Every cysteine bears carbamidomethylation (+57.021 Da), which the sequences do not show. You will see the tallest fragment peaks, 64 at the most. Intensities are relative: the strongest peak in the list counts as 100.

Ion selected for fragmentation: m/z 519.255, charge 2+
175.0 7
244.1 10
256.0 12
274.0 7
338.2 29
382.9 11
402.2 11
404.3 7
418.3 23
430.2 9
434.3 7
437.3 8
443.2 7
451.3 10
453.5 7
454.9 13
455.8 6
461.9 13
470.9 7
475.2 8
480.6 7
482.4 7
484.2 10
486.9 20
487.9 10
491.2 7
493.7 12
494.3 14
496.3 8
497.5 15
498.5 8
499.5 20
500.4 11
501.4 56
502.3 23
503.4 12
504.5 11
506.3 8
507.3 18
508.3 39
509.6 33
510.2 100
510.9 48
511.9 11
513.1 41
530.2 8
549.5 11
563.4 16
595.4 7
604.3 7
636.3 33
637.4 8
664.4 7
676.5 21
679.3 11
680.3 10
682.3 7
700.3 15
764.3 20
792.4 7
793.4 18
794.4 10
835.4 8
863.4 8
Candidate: DSAQQGLYR 0.99
PTMs: none; Monoisotopic mass: 1036.4938 Da; Intensity explained: 37%; Bonds covered: 8 of 8; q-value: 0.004; Termini: one end was not made by the enzyme; Order not fixed by the main ion series: none
Peak labels: b3-H2O = 256.0, b3 = 274.0, y2 = 338.2, y6²⁺ = 382.9, b4 = 402.2, y7²⁺ = 418.3, y3 = 451.3, y8²⁺ = 461.9, y4-NH3 = 491.2, y4 = 508.3, p-H2O²⁺ = 510.2, b5 = 530.2, y5 = 636.3, y5 M+1 = 637.4, b7-H2O = 682.3, b7 = 700.3, y6 = 764.3, b8 = 863.4

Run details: Experimental condition: run type: standard; material: synthetic tryptic peptide pool. Recorded with CID fragmentation (instrument: Orbitrap Fusion ETD). The fragment scans are low resolution (about ±0.5 m/z). The sample consists of synthetic peptides.